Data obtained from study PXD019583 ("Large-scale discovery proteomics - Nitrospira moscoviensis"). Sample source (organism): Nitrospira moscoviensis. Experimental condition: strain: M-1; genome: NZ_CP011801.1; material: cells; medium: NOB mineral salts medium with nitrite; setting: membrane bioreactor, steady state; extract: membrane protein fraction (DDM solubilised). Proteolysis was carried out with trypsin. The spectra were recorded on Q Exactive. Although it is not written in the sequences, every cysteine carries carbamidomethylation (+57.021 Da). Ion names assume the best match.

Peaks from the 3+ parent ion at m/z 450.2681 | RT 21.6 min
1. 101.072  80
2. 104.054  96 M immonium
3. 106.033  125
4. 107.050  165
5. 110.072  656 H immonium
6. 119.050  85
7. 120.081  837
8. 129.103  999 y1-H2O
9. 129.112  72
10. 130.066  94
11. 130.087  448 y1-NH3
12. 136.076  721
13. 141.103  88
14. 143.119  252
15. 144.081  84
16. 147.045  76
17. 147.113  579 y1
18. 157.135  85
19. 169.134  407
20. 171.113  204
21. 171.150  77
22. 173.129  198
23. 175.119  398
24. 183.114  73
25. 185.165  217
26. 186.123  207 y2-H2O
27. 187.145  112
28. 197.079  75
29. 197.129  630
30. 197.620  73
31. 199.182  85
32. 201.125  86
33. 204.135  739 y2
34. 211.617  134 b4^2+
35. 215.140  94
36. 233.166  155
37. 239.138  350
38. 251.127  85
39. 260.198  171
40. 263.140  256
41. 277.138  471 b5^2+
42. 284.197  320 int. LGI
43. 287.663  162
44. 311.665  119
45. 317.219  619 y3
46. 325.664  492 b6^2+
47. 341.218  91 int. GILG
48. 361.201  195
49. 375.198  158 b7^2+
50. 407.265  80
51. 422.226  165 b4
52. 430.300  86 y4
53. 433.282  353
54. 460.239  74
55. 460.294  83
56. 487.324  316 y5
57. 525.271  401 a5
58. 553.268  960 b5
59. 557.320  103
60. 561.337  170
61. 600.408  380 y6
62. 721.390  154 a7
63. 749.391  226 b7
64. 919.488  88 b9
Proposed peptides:
* HRAGMPVLGILGK (prob. 99%)
PTMs: none
Elemental formula: C60H105N19O14S
Matched intensity: 53%
Bonds covered: 9 of 12
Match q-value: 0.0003
Neutral mass: 1347.782 Da